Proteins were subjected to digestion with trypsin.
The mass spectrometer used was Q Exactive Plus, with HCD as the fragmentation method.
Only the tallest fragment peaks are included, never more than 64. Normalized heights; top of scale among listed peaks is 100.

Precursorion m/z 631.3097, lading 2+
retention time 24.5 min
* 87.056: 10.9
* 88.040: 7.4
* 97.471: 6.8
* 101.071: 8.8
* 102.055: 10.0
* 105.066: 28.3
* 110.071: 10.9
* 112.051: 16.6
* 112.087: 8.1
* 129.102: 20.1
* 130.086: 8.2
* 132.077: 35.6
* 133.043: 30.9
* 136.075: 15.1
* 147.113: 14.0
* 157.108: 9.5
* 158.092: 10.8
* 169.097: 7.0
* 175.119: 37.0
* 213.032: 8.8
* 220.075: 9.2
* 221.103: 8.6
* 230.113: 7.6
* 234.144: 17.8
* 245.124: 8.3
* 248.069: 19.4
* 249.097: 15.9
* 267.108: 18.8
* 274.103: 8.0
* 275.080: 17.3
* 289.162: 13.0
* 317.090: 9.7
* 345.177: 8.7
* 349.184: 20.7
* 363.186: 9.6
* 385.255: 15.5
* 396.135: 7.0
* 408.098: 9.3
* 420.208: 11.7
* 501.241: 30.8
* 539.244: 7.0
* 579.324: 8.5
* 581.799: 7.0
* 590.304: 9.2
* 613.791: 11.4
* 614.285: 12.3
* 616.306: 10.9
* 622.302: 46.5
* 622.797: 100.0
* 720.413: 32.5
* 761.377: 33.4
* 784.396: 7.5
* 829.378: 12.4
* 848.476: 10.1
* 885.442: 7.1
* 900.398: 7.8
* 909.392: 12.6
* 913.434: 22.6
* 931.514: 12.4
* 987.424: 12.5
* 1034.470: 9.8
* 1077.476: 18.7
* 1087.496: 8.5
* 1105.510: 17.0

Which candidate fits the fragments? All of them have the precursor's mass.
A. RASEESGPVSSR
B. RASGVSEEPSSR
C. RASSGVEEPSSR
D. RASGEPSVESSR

Answer: D
b and y ions matched: 7 for A, 6 for B, 6 for C and 9 for D.

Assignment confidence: high, 99%
Peaks accounted for: 102.055: E immonium, 112.087: R-NH3 immonium, 157.108: y1-H2O, 158.092: y1-NH3, 175.119: y1, 245.124: y2-NH3, 274.103: SGE internal, 349.184: y3, 501.241: b5, 622.302: p-H2O++, 622.797: p-NH3++, 761.377: y7, 784.396: b8, 885.442: a9, 913.434: b9, 1034.470: y10, 1087.496: b11, 1105.510: y11